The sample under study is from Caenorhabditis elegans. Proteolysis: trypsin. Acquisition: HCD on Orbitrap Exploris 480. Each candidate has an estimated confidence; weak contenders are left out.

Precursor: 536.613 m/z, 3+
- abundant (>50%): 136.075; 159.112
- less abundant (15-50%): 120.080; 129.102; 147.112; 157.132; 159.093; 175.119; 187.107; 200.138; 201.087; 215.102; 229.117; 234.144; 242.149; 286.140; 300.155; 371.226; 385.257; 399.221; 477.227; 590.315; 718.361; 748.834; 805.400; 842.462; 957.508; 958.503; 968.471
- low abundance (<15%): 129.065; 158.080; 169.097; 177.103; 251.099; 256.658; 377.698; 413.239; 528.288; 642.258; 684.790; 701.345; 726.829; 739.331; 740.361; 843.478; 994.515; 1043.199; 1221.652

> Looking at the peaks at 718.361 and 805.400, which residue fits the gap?
The spacing comes out at 87.039. That corresponds to serine (S), residue mass 87.032.

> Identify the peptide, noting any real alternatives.
1) VDAILQYSQLNESK: confident, 99%

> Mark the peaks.
y1-18 = 129.10, Imm-Y = 136.08, y1 = 147.11, a2 = 187.11, b2 = 215.10, y2 = 234.14, LQ internal = 242.15, b3 = 286.14, DAI internal = 300.16, a4 = 371.23, b4 = 399.22, DAIL internal = 413.24, y4 = 477.23, y5 = 590.32, y6-17 = 701.35, y6 = 718.36, y7 = 805.40, y8 = 968.47